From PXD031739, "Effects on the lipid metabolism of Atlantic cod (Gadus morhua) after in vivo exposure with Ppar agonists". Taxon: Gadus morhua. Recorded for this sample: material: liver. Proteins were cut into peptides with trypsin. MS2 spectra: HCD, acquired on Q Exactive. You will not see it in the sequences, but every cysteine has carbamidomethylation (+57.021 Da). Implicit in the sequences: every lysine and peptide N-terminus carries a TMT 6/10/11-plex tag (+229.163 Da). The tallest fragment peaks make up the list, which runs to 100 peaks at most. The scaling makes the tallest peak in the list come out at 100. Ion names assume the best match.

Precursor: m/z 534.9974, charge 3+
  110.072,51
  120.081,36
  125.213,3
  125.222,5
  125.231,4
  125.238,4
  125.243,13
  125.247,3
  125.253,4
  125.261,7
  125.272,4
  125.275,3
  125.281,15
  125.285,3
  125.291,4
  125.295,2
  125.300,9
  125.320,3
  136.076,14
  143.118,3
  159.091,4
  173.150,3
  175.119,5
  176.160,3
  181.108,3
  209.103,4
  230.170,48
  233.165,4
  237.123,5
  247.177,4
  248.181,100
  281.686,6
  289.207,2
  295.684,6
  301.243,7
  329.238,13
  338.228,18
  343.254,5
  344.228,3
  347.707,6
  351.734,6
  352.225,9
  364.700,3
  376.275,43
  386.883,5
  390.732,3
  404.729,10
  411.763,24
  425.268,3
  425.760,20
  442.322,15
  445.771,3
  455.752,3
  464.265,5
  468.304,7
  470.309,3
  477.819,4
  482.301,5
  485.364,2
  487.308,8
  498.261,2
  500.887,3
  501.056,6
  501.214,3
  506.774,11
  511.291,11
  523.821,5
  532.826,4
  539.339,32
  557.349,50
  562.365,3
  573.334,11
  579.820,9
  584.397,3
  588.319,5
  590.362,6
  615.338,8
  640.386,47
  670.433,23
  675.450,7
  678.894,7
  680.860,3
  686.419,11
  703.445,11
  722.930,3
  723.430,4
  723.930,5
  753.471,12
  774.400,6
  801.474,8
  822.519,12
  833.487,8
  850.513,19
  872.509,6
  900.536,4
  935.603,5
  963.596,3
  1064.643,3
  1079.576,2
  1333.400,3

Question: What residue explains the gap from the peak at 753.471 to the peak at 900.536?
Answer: It works out to 147.065, which fits phenylalanine (F) (residue mass 147.068).

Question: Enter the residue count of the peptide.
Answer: A total of 9 residues.

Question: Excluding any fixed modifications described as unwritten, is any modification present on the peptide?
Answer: No modifications to list.

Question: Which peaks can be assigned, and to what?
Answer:
ion	m/z
F immonium	120.08
Y immonium	136.08
cleaved tag	230.17
b3^2	295.68
b4^2	352.23
y1	376.28
b5^2	425.76
b6^2	482.30
b7-H2O^2	523.82
b7^2	532.83
y2	539.34
a3	562.37
b3-NH3	573.33
b3	590.36
y3	640.39
a4	675.45
b4-NH3	686.42
b4	703.45
y4	753.47
a5	822.52
b5-NH3	833.49
b5	850.51
y5	900.54
a6	935.60
b6	963.60
b7	1064.64

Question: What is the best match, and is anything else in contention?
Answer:
1. RGFIFITYK - secure, 99%

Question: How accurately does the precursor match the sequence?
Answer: The calculated m/z is 534.9973, so the error is +0.3 ppm.